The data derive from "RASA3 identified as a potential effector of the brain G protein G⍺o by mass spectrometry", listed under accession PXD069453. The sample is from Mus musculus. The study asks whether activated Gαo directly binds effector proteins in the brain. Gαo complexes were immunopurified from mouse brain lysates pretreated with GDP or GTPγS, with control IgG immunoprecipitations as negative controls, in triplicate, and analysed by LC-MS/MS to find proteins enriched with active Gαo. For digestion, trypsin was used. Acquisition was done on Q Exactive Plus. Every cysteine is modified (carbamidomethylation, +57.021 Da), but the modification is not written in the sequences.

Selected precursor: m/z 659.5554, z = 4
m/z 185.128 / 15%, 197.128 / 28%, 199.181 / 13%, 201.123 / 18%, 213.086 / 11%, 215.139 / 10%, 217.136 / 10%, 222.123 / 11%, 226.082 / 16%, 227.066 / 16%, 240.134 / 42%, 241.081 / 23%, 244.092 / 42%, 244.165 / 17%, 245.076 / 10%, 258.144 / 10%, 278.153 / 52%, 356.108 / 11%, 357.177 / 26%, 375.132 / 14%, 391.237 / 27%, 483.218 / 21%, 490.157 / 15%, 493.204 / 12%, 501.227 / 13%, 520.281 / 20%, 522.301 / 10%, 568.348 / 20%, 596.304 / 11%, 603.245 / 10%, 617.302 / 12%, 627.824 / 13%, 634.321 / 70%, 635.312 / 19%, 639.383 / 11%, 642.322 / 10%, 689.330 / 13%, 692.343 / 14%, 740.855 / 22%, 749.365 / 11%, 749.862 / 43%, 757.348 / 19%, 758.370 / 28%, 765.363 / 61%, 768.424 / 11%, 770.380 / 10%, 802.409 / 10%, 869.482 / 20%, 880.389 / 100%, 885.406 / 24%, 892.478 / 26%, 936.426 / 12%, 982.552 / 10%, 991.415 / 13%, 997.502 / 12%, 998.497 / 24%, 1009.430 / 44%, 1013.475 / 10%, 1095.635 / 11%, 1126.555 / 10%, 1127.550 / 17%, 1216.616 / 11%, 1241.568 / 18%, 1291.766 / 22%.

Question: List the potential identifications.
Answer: EKNEIQNRLEEDQEDMNELMK (confidence 99%)

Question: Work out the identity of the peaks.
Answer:
226.082 int. NE-H2O
227.066 int. ED-H2O
240.134 b2-H2O+
244.092 int. NE
245.076 int. ED
258.144 b2+
278.153 y2+
357.177 int. NEI
375.132 int. MNE
391.237 y3+
483.218 b4-H2O+
490.157 int. EDMN
501.227 b4+
520.281 y4+
596.304 b5-H2O+
617.302 y5-NH3+
627.824 b10++
634.321 y5+
692.343 b11++
740.855 b12-H2O++
749.862 b12++
765.363 y6+
880.389 y7+
991.415 y8-H2O+
1009.430 y8+

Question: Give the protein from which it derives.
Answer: Unconventional myosin-XVIIIa (Myo18a, Q9JMH9), residues 1736 to 1756.

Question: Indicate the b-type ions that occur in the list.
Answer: b2, b4, b10, b11 and b12.

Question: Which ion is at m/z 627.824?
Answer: The annotation at m/z 627.824 is b10++, which stands for the first 10 residues (EKNEIQNRLE), charge 2+.